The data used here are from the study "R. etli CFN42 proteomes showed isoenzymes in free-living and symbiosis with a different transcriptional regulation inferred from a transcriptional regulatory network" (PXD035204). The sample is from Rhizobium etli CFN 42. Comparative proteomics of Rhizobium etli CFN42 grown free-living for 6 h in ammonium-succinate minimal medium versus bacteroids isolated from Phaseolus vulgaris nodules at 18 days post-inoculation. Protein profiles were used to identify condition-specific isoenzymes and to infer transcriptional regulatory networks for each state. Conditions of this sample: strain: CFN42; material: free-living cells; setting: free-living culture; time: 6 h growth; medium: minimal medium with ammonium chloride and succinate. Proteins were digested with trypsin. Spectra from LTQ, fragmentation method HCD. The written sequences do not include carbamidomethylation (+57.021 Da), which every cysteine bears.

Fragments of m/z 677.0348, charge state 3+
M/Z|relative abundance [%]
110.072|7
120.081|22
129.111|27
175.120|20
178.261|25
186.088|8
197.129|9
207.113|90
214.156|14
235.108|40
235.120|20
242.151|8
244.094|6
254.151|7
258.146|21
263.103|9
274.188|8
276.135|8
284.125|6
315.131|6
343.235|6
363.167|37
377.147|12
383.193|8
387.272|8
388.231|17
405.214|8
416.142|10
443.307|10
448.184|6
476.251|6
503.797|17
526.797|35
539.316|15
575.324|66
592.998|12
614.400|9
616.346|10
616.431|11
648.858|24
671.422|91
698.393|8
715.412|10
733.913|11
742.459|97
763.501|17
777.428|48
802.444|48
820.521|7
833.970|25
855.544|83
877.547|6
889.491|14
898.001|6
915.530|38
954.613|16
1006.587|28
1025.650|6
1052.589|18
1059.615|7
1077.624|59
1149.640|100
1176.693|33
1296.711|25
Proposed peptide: SFQISAVFPHLSVLDNVR, near certain, 99%
Chemical formula: C93H145N25O26 | Theoretical neutral mass: 2028.0793 Da | Precursor error: +1.6 ppm | Bond coverage: 15 of 17 | Protein match: Probable branched-chain amino acid ABC transporter, ATP-binding protein (RHE_PE00276, Q2K0R5) | Species: Rhizobium etli | Precursor neutral mass: 2028.083 Da
What each peak is: y1+ 175.120; y2+ 274.188; y3+ 388.231; y5+ 616.346; y6+ 715.412; y7+ 802.444; y8+ 915.530; y9+ 1052.589; y9++ 526.797; y10+ 1149.640; y10++ 575.324; y11+ 1296.711; y11++ 648.858; y12++ 698.393; y13++ 733.913; y14++ 777.428; y15++ 833.970; y16++ 898.001; b2+ 235.108; b3+ 363.167; b4+ 476.251; y16-NH3++ 889.491; a2+ 207.113; int. QI-CO 214.156; int. PH 235.120; int. QI 242.151; int. SAV 258.146; int. FQ 276.135; int. SAVF 405.214; immonium H 110.072; immonium F 120.081